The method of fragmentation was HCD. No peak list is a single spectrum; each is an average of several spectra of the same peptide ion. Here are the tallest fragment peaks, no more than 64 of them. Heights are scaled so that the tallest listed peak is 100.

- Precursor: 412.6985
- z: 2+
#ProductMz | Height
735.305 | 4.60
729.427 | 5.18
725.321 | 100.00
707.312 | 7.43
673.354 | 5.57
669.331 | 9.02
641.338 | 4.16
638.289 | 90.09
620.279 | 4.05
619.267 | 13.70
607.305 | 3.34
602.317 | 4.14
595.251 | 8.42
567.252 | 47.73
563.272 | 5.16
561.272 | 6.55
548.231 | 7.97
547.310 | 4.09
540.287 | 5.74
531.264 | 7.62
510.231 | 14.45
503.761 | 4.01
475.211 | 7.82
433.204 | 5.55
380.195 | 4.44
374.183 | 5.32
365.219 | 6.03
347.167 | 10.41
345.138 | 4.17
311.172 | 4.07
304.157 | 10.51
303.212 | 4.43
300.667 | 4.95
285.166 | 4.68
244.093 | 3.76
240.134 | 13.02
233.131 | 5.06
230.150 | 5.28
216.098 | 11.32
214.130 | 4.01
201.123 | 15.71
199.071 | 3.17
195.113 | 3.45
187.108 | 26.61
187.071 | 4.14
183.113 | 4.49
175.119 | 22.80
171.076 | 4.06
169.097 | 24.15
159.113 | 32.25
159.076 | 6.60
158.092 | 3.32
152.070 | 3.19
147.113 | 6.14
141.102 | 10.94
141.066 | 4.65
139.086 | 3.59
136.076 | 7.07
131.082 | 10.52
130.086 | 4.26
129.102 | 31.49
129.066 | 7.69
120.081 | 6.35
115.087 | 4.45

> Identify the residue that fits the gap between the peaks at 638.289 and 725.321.
Delta = 87.032; match: serine (S) (residue mass 87.032).

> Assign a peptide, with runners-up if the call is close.
VSAGYGDR, high, 85%

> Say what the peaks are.
y7	725.321
y6	638.289
y5	567.252
a2	159.113
b2	187.108
b2-H2O	169.097
y1	175.119
y4	510.231
b3-H2O	240.134
int(SAG)	216.098
int(SA-CO)	131.082
y3	347.167
int(AG)	129.066
y7-H2O	707.312
imm. Y	136.076
int(SA)	159.076
a3	230.150
int(SA-H2O)	141.066
y6-H2O	620.279
y1-NH3	158.092

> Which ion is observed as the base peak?
Assignment for m/z 725.321: y7, i.e. the last 7 residues (SAGYGDR), charge 1+.

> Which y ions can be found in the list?
y1, y3, y4, y5, y6 and y7.

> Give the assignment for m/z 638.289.
The ion observed at m/z 638.289 is y6. It represents the last 6 residues (AGYGDR), charge 1+.

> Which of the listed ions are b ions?
b2.